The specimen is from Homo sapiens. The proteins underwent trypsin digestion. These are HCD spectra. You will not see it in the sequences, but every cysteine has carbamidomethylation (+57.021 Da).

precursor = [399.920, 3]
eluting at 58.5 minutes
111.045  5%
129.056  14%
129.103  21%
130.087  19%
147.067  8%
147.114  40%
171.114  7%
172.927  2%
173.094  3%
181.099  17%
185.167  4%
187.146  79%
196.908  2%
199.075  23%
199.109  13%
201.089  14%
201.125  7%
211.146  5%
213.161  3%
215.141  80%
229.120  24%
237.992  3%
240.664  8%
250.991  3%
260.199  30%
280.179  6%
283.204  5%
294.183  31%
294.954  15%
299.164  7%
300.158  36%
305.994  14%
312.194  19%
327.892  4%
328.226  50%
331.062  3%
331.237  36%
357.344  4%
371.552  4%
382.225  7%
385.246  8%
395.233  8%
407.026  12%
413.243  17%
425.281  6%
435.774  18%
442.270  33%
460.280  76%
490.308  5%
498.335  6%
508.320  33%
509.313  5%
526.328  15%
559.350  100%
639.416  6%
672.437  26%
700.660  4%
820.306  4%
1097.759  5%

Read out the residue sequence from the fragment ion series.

For the precursor at m/z 399.920 in charge state 3+, the neutral mass is 1196.738 Da.

y series, reading in from the C-terminus, initial value water plus a proton (19.018):
y1 147.114: +128.096 = K
y2 260.199: +113.085 = L/I
y3 331.237: +71.038 = A
y4 460.280: +129.043 = E
y5 559.350: +99.070 = V
y6 672.437: +113.087 = L/I
End of the y ladder to MH+: 525.31 = an open gap

b-ion series, N-terminus onward, starting at 1.007 (a proton):
b2 215.141: +214.134 = a gap that may be L/I + T (this step gives no order)
b3 328.226: +113.085 = L/I
b4 425.281: +97.055 = P
b5 526.328: +101.047 = T
b6 639.416: +113.088 = L/I

What the steps support is [gap 214.134]LPTLVEALK; they leave the rest open. Mass does not tell L from I, so L stands for either.

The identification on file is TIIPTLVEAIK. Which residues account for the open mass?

214.134 Da is TI, whose residues add up to 214.132.
Total: 1196.738 Da calculated, 1196.738 Da from the precursor.

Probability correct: 0.90
Ions assigned: y1-H2O at 129.103, y1-NH3 at 130.087, y1 at 147.114, internal-PT-CO at 171.114, internal-EA-CO at 173.094, internal-PT-H2O at 181.099, internal-LV-CO at 185.167, a2 at 187.146, internal-PT at 199.109, internal-EA at 201.089, internal-VE-CO at 201.125, internal-IP at 211.146, internal-LV at 213.161, b2 at 215.141, internal-VE at 229.120, y2 at 260.199, y5²⁺ at 280.179, internal-IPT-H2O at 294.183, internal-VEA at 300.158, internal-IPT at 312.194, b3 at 328.226, y3 at 331.237, internal-LVEA at 413.243, b4 at 425.281, y8²⁺ at 435.774, y4-H2O at 442.270, y4 at 460.280, a5 at 498.335, b5-H2O at 508.320, b5 at 526.328, y5 at 559.350, b6 at 639.416, y6 at 672.437